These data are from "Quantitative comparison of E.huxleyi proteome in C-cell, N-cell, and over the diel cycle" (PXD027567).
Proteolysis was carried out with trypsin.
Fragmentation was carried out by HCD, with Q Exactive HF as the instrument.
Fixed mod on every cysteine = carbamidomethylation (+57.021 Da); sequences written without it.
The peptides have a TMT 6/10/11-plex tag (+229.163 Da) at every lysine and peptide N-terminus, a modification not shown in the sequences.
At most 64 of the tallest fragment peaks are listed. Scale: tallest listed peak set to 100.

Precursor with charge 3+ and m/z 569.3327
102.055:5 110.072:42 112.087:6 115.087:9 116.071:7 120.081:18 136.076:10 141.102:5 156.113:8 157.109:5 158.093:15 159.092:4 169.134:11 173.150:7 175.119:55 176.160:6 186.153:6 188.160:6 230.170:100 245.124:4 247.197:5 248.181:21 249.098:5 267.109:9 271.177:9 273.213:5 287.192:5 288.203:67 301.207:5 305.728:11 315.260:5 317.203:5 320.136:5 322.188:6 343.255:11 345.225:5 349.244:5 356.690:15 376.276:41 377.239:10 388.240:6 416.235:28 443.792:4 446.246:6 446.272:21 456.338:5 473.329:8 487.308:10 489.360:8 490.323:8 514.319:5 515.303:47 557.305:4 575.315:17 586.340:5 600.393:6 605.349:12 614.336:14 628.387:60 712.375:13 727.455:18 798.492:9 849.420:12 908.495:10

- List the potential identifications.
  1. GEVLVAPVHEALSR, 99%

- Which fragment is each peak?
  230.170 whole tag | 628.387 b4 | 175.119 y1 | 515.303 b3 | 110.072 imm(H) | 416.235 b2 | 446.272 y4 | 727.455 b5 | 575.315 y5 | 158.093 y1-NH3 | 356.690 y6^2 | 712.375 y6 | 908.495 y8 | 487.308 a3 | 267.109 int. HE | 798.492 b6 | 388.240 a2 | 600.393 a4 | 112.087 imm(R-NH3) | 287.192 b1 | 102.055 imm(E) | 249.098 int. HE-H2O | 157.109 y1-H2O | 245.124 y2-NH3 | 557.305 y5-H2O